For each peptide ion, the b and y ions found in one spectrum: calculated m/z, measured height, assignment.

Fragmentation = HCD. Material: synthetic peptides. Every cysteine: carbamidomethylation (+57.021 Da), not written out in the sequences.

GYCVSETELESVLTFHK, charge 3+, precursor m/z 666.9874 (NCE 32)
(147.113 18) y1
(221.092 49) b2
(284.172 52) y2
(323.190 4) y5²⁺
(381.123 81) b3
(416.240 7) y7²⁺
(431.240 37) y3
(480.191 5) b4
(480.761 5) y8²⁺
(532.288 63) y4
(537.303 7) y9²⁺
(601.824 4) y10²⁺
(645.372 77) y5
(652.348 29) y11²⁺
(716.870 10) y12²⁺
(744.440 30) y6
(760.386 46) y13²⁺
(809.920 20) y14²⁺
(831.472 100) y7
(889.935 19) y15²⁺
(926.356 4) b8
(960.515 92) y8
(1073.599 56) y9
(1202.642 32) y10
(1303.689 34) y11
(1432.732 7) y12
(1519.764 23) y13

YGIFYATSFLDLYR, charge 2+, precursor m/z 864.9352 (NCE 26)
(175.119 9) y1
(221.092 17) b2
(334.176 65) b3
(338.182 21) y2
(451.266 27) y3
(481.245 14) b4
(566.293 42) y4
(644.308 13) b5
(679.377 26) y5
(698.351 11) y11²⁺
(826.446 18) y6
(913.478 42) y7
(1014.525 87) y8
(1085.563 100) y9
(1248.626 73) y10
(1395.694 42) y11

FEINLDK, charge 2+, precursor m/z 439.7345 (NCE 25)
(147.113 6) y1
(262.140 8) y2
(277.118 44) b2
(366.200 3) y6²⁺
(375.224 6) y3
(390.202 2) b3
(489.267 19) y4
(602.351 100) y5
(731.393 41) y6

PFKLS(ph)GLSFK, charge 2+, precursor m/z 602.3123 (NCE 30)
(147.113 58) y1
(245.128 100) b2
(294.181 34) y2
(373.223 37) b3
(381.213 37) y3
(480.252 31) y8²⁺
(486.307 26) b4
(551.319 45) y5
(718.317 26) y6
(831.401 19) y7
(959.496 73) y8
(1057.512 14) b9
(1106.565 38) y9

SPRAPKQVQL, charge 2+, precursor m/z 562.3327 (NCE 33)
(132.102 12) y1
(185.092 4) b2
(260.160 46) y2
(319.193 15) b6²⁺
(341.193 17) b3
(359.229 15) y3
(383.222 94) b7²⁺
(412.230 41) b4
(432.756 81) b8²⁺
(496.785 57) b9²⁺
(509.283 12) b5
(637.378 89) b6
(765.437 100) b7
(783.472 8) y7
(864.505 89) b8

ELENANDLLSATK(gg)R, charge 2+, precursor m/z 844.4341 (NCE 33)
(175.119 32) y1
(243.134 24) b2
(417.257 9) y2
(518.305 20) y3
(557.257 10) b5
(589.342 28) y4
(676.374 100) y5
(789.458 71) y6
(902.542 57) y7
(1017.569 38) y8
(1131.612 70) y9
(1202.649 27) y10
(1316.692 26) y11

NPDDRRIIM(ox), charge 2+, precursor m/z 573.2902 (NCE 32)
(166.053 91) y1
(212.103 9) b2
(279.137 16) y2
(352.715 90) y5²⁺
(377.683 24) b6²⁺
(410.229 100) y6²⁺
(434.225 31) b7²⁺
(442.157 21) b4
(467.742 41) y7²⁺
(490.767 72) b8²⁺
(516.269 26) y8²⁺
(598.258 5) b5
(704.424 15) y5
(934.477 7) y7
(980.527 7) b8

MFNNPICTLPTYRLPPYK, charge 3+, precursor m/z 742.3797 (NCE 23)
(147.113 4) y1
(279.116 21) b2
(393.159 13) b3
(504.282 3) y4
(507.202 23) b4
(567.819 20) y9²⁺
(624.361 6) y10²⁺
(674.885 13) y11²⁺
(754.900 21) y12²⁺
(811.442 8) y13²⁺
(859.969 100) y14²⁺
(916.990 26) y15²⁺
(974.011 58) y16²⁺
(1040.013 1) b17²⁺
(1047.546 11) y17²⁺
(1091.501 1) b9
(1134.631 7) y9

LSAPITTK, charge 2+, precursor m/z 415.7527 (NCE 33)
(147.113 20) y1
(201.123 23) b2
(248.160 21) y2
(272.160 3) b3
(280.176 27) y5²⁺
(315.695 1) y6²⁺
(349.208 76) y3
(369.213 6) b4
(462.292 15) y4
(559.345 100) y5
(630.382 44) y6
(717.414 75) y7